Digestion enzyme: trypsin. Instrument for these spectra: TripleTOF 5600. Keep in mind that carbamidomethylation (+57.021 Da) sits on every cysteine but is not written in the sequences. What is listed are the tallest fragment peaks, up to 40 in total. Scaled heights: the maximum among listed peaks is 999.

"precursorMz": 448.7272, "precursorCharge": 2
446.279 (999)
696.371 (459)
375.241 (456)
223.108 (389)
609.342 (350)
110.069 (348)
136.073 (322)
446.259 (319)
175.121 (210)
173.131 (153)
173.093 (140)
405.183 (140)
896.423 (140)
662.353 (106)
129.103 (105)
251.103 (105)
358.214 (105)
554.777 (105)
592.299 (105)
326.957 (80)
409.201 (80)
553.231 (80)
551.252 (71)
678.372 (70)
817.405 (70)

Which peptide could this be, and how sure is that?
EASYASLR - 0.99

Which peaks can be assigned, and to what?
a2 = 173.093; y1 = 175.121; y3-17 = 358.214; y3 = 375.241; y4 = 446.279; y5-17 = 592.299; y5 = 609.342; y6-18 = 678.372; y6 = 696.371

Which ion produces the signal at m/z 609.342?
At m/z 609.342 the ion is y5, which denotes the last 5 residues (YASLR), charge 1+.